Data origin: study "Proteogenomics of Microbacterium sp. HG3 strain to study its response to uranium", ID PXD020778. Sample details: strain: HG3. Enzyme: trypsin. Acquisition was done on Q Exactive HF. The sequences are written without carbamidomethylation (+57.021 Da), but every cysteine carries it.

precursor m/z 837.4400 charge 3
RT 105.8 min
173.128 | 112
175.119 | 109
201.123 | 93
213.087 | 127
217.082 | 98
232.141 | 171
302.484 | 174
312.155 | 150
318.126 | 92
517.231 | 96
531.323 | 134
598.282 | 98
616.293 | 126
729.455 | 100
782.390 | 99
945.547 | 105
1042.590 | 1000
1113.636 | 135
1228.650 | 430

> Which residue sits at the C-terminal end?
Arginine, R.

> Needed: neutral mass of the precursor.
Taking the proton mass 1.00728 off the m/z and then multiplying by 3 gives 2509.298 Da.

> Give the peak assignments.
175.119 [y_1], 232.141 [y_2], 531.323 [y_5], 729.455 [y_7], 945.547 [y_9], 1042.590 [y_10], 1113.636 [y_11], 1228.650 [y_12], 217.082 [b_2], 318.126 [b_3], 517.231 [b_5], 616.293 [b_6], 598.282 [b_6-18], 173.128 [int. SL-28], 201.123 [int. SL], 213.087 [int. PD], 312.155 [int. VPD]

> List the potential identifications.
SETQAVPDVIEIDAPTDVVSLVGR
How sure: 99%

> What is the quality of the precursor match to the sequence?
A theoretical m/z of 837.4377 puts the error at +2.8 ppm.

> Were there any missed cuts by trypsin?
No site was missed.